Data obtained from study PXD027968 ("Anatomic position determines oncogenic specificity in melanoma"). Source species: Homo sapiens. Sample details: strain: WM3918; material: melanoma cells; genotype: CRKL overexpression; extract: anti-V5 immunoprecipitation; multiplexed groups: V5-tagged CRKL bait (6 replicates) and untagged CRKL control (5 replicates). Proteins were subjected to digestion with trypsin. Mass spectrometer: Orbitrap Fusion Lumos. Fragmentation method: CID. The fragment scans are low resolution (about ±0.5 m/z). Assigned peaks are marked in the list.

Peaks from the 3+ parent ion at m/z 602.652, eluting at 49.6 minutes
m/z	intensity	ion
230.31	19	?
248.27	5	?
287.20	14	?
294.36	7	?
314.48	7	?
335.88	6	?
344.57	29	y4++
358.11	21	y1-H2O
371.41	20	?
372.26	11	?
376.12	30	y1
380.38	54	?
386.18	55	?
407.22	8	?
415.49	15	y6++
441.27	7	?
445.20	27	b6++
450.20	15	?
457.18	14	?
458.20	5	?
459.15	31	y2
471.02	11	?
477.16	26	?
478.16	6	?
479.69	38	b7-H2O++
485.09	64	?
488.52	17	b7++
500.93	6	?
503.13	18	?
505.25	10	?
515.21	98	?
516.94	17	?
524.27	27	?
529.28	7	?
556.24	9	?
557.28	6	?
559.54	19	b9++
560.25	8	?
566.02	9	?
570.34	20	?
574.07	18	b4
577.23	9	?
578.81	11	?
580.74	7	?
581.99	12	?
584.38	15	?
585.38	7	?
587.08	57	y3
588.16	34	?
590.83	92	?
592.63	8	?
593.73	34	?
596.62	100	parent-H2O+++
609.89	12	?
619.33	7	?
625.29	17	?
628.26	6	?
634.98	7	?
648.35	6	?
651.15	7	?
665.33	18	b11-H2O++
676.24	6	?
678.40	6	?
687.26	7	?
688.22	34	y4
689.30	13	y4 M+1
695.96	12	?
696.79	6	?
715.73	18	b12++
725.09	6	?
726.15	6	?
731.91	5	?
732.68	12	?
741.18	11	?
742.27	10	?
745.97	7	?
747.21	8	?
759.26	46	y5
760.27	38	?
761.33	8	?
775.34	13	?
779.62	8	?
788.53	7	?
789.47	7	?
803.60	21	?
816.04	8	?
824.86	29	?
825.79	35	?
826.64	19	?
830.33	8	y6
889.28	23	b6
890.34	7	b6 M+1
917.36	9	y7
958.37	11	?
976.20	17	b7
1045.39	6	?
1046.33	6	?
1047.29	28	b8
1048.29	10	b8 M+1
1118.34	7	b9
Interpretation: (tmt)-GTEGWESAATQT(-h2o)K(tmt) (favoured)
Precursor neutral mass: 1804.934 Da